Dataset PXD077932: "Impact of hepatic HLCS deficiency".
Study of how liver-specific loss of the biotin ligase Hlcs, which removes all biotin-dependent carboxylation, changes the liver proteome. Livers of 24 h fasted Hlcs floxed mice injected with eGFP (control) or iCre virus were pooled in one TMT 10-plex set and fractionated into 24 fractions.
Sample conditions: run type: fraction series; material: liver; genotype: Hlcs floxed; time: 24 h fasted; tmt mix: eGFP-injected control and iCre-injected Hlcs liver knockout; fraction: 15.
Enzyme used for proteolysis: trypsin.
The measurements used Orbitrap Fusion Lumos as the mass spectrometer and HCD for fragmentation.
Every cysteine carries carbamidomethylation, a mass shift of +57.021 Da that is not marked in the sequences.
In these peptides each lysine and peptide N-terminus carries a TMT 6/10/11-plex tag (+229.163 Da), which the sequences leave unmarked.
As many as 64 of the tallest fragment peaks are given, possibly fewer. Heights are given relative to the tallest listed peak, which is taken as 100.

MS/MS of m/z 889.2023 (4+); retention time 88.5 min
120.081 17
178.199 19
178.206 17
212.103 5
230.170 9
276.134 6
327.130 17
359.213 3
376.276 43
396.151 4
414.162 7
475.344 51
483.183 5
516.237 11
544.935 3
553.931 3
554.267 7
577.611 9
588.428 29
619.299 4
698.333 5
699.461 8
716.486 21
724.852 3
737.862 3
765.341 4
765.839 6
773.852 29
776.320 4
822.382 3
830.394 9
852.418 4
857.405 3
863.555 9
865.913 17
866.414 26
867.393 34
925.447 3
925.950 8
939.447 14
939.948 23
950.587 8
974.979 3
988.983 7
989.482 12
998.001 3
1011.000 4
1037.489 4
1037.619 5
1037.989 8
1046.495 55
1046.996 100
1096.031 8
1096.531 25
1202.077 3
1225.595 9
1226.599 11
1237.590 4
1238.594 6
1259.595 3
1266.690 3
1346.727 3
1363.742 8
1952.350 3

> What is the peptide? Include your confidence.
ETEYDVRDHGDLAFVDVPNDSSFQIVK
Reliability: 0.99
Not ruled out: none in contention

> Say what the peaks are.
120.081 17 imm F
178.199 19 ?
178.206 17 ?
212.103 5 PN internal
230.170 9 tag ion
276.134 6 FQ internal
327.130 17 PND internal
359.213 3 b1
376.276 43 y1
396.151 4 ?
414.162 7 PNDS internal
475.344 51 y2
483.183 5 ?
516.237 11 b11 3+
544.935 3 ?
553.931 3 b12 3+
554.267 7 ?
577.611 9 b13 3+
588.428 29 y3
619.299 4 b8 2+
698.333 5 ?
699.461 8 y4-NH3
716.486 21 y4
724.852 3 ?
737.862 3 ?
765.341 4 b11-NH3 2+
765.839 6 b11-NH3 2+ 13C
773.852 29 b11 2+
776.320 4 ?
822.382 3 ?
830.394 9 b12 2+
852.418 4 ?
857.405 3 b13-NH3 2+
863.555 9 y5
865.913 17 b13 2+
866.414 26 b13 2+ 13C
867.393 34 b5
925.447 3 ?
925.950 8 ?
939.447 14 b14 2+
939.948 23 b14 2+ 13C
950.587 8 y6
974.979 3 ?
988.983 7 b15 2+
989.482 12 b15 2+ 13C
998.001 3 ?
1011.000 4 ?
1037.489 4 b16-H2O 2+
1037.619 5 y7
1037.989 8 b16-NH3 2+
1046.495 55 b16 2+
1046.996 100 b16 2+ 13C
1096.031 8 b17 2+
1096.531 25 ?
1202.077 3 ?
1225.595 9 ?
1226.599 11 ?
1237.590 4 b8
1238.594 6 b8 13C
1259.595 3 ?
1266.690 3 y9
1346.727 3 y10-NH3
1363.742 8 y10
1952.350 3 ?

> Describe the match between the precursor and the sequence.
theoretical_mz=889.2017; error=+0.6 ppm.